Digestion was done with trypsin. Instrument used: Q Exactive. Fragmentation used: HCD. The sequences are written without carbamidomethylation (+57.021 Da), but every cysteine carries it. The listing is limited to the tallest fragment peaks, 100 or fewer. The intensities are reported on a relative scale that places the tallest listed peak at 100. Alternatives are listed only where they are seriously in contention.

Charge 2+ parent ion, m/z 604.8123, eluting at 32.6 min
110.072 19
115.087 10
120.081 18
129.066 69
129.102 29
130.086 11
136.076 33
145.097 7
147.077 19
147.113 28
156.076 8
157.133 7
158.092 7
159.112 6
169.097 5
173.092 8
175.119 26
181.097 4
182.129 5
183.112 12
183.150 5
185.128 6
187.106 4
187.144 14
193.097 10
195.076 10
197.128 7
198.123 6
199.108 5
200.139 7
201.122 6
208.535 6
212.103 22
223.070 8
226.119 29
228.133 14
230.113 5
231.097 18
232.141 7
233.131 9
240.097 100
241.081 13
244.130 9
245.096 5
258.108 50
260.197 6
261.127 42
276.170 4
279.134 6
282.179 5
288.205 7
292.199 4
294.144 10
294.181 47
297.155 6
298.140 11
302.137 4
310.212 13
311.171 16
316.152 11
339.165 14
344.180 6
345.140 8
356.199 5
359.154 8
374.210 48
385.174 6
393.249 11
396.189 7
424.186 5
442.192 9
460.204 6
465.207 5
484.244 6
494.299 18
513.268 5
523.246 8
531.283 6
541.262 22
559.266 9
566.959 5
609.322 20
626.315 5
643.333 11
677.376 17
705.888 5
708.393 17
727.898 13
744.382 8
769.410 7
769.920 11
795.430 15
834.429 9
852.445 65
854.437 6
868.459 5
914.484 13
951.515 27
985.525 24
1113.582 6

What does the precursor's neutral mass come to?
1207.610 Da; that is (m/z − 1.00728) times 2.

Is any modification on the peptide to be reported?
Modifications to report: none.

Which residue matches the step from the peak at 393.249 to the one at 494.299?
The spacing of 101.050 matches threonine (T), whose residue mass is 101.048.

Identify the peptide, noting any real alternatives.
EQVGSVDTVFK
Posterior probability: 99%

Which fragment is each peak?
147.113 = y1, 294.181 = y2, 393.249 = y3, 494.299 = y4, 609.322 = y5, 708.393 = y6, 795.430 = y7, 852.445 = y8, 951.515 = y9, 258.108 = b2, 129.102 = y1-H2O, 130.086 = y1-NH3, 276.170 = y2-H2O, 834.429 = y8-H2O, 531.283 = y10-H2O^2, 240.097 = b2-H2O, 241.081 = b2-NH3, 339.165 = b3-H2O, 396.189 = b4-H2O, 230.113 = a2, 226.119 = int VGS-H2O, 244.130 = int VGS, 298.140 = int VDT-H2O, 316.152 = int VDT, 359.154 = int GSVD, 120.081 = imm F